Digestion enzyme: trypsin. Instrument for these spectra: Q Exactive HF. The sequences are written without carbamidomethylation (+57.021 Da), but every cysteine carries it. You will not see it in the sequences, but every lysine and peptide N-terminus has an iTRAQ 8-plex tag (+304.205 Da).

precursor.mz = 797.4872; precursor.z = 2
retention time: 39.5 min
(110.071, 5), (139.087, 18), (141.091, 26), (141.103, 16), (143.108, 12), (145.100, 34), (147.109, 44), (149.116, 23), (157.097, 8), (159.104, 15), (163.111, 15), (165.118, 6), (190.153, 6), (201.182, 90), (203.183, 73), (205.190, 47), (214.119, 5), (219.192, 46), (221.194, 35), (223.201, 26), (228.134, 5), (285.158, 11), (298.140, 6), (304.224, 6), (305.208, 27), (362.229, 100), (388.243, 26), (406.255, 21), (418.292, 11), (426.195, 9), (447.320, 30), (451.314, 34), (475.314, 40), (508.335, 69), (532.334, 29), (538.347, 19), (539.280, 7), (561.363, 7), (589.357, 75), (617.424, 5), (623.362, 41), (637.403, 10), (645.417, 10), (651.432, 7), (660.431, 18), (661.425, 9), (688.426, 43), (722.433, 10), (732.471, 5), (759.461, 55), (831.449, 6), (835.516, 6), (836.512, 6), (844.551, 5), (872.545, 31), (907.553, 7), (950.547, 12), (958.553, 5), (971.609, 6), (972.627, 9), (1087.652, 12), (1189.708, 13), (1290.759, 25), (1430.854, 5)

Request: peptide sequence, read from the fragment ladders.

The precursor at m/z 797.4872, charge 2+, has a neutral mass of 1592.960 Da.

y ions in order from the C-terminus, measured from water plus a proton (19.018):
y1 451.314: +432.296 = K(+304.21)
y2 508.335: +57.021 = G
y3 623.362: +115.027 = possibly D
y4 722.433: +99.071 = V
y5 835.516: +113.083 = L/I
End of the y ladder to MH+: 758.45 = a stretch that the mass alone does not identify

b-ion series, N-terminus onward, starting at 1.007 (a proton):
b1 362.229: +361.222 = G with the terminal +304.21
b2 475.314: +113.085 = L/I
b3 589.357: +114.043 = N
b4 688.426: +99.069 = V
b5 759.461: +71.035 = A
b6 872.545: +113.084 = L/I
b7 971.609: +99.064 = V
Gap between the last b ion and the whole peptide (MH+, less water): 604.35 = a stretch that the mass alone does not identify

Reading, N- to C-terminus: GLNVALV[115.027 Da]GK (unresolved stretches are given as masses). Any L could be I.

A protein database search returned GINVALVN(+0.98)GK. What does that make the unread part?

115.027: N(+0.98), 115.027 by calculation
The peptide's calculated mass is 1592.971 Da.

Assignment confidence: very strong, 99%
Interpreted peaks: 305.208 is intact tag, 362.229 is b1, 447.320 is a2, 451.314 is y1, 475.314 is b2, 508.335 is y2, 561.363 is a3, 589.357 is b3, 623.362 is y3, 660.431 is a4, 688.426 is b4, 722.433 is y4, 759.461 is b5, 835.516 is y5, 836.512 is y5 13C, 844.551 is a6, 872.545 is b6, 971.609 is b7